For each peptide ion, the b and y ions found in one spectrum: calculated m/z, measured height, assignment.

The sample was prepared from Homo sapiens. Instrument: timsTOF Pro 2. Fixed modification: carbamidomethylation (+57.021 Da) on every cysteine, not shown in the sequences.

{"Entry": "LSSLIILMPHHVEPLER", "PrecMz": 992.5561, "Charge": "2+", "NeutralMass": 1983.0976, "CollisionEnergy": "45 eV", "mzs": [1583.873, 1470.814, 1470.789, 1357.704, 1244.620, 1242.703, 1113.580, 1105.644, 879.468, 871.532, 742.409, 740.492, 627.408, 514.324, 514.298, 401.239], "intensities": [40, 21, 35, 49, 78, 62, 79, 54, 40, 17, 38, 48, 19, 94, 100, 41], "annotation": ["y13", "b13", "y12", "y11", "y10", "b11", "y9", "b10", "y7", "b8", "y6", "b7", "b6", "b5", "y4", "b4"]}

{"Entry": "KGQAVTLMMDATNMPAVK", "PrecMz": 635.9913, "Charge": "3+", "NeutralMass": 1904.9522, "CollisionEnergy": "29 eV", "mzs": [1077.507, 1075.527, 960.501, 946.466, 831.439, 829.460, 760.402, 746.852, 698.420, 659.354, 585.336, 545.312, 414.271], "intensities": [21, 40, 87, 56, 25, 52, 42, 21, 90, 21, 100, 85, 50], "annotation": ["y10", "b10", "b9", "y9", "y8", "b8", "y7", "b14^2+", "b7", "y6", "b6", "y5", "y4"]}

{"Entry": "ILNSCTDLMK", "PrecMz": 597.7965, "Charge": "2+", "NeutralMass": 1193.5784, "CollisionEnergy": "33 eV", "mzs": [1081.502, 968.418, 854.375, 767.343, 607.312, 506.264, 278.153, 227.175], "intensities": [58, 98, 18, 100, 58, 78, 18, 18], "annotation": ["y9", "y8", "y7", "y6", "y5", "y4", "y2", "b2"]}

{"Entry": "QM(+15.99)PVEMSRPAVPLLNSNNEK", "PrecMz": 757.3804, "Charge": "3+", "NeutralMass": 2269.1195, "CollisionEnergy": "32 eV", "mzs": [998.020, 997.993, 818.400, 769.918, 705.316, 648.351, 514.772, 504.241, 276.101], "intensities": [54, 59, 23, 50, 55, 21, 100, 13, 22], "annotation": ["y18^2+", "b18^2+", "y7", "y14^2+", "y6", "y12^2+", "y9^2+", "y4", "b2"]}

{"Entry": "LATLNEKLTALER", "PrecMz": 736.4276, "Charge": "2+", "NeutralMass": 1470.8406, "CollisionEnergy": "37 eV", "mzs": [1358.764, 1287.727, 1186.679, 1073.595, 959.552, 830.509, 770.441, 702.414, 642.346, 589.330, 513.303, 488.283, 417.246, 286.176], "intensities": [52, 61, 30, 74, 14, 26, 17, 66, 31, 100, 84, 77, 29, 94], "annotation": ["y12", "y11", "y10", "y9", "y8", "y7", "b7", "y6", "b6", "y5", "b5", "y4", "y3", "b3"]}